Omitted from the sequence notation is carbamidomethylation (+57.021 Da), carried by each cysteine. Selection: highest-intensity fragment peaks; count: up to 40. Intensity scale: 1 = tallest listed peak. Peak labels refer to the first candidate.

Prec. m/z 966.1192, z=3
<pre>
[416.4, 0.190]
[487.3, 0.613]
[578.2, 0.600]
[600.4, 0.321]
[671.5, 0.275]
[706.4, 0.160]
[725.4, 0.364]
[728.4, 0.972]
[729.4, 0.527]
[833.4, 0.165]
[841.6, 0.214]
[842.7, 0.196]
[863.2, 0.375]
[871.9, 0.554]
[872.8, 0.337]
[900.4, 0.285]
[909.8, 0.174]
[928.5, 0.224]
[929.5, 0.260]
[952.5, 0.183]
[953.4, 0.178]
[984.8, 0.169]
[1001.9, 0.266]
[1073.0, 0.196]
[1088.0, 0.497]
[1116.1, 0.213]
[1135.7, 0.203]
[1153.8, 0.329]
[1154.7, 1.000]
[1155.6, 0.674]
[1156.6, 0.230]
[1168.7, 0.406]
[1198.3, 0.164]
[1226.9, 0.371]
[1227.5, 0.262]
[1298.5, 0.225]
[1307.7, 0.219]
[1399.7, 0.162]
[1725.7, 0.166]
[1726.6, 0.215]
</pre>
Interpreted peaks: y4+ = 416.4 | y5+ = 487.3 | y6+ = 600.4 | y7+ = 671.5 | y8+ = 728.4 | y9+ = 841.6 | y10+ = 928.5 | y12+ = 1154.7 | b14++ = 871.9 | b16++ = 984.8 | a7+ = 952.5 | y8+ isotope = 729.4 | y12+ isotope = 1155.6
Suggested sequence: QKVWCFMGDGECDEPESLGAIALAGR
Confidence: probable, 90%
Modified residues: only the fixed ones
Chemical formula: C123H190N34O41S3
Theoretical neutral mass: 2895.2990 Da
Precursor mass error: +12.7 ppm
Matched intensity: 45%
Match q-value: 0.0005

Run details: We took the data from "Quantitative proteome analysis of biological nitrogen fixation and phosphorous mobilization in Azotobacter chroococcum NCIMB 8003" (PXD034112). The sample was digested using trypsin. The fragmentation method was CID, and the measurements were made on Orbitrap Fusion. Low-resolution MS/MS; allow 0.5 m/z on fragment masses.